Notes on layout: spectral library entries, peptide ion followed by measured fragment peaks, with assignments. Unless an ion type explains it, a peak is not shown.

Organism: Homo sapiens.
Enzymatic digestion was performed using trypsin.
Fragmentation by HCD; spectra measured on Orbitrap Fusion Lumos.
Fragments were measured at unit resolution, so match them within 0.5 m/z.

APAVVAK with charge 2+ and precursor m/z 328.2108
[
129.07; 72 <y1-H2O>
141.06; 71 <a2>
147.07; 53 <y1>
169.12; 62 <b2>
218.12; 53 <y2>
222.10; 7 <b3-H2O>
240.08; 23 <b3>
292.77; 100 <y6++>
317.20; 50 <y3>
339.19; 26 <b4>
410.20; 8 <a5>
416.26; 35 <y4>
417.12; 9 <y4 isotope>
421.19; 8 <b5-NH3>
438.30; 9 <b5>
487.31; 75 <y5>
488.26; 20 <y5 isotope>
584.32; 9 <y6>
]
Chance of being right: 99%

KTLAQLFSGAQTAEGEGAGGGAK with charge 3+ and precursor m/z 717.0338
[
202.13; 14 <a2>
231.12; 44 <y6++>
371.28; 10 <y5-H2O>
389.28; 25 <y5>
414.29; 11 <b4>
460.25; 10 <y6>
517.31; 27 <y7>
623.89; 13 <b12++>
629.29; 11 <y8-NH3>
646.33; 11 <y8>
655.43; 14 <b6>
659.31; 10 <b13++>
703.29; 48 <y9>
832.39; 49 <y10>
833.41; 20 <y10 isotope>
903.47; 29 <y11>
904.44; 17 <y11 isotope>
946.55; 19 <b9>
947.65; 10 <b9 isotope>
1004.50; 22 <y12>
1005.50; 17 <y12 isotope>
1011.30; 10 <y22++>
1017.61; 22 <b10>
1018.62; 14 <b10 isotope>
1145.67; 12 <b11>
1203.69; 100 <y14>
1204.65; 48 <y14 isotope>
]
Chance of being right: 99%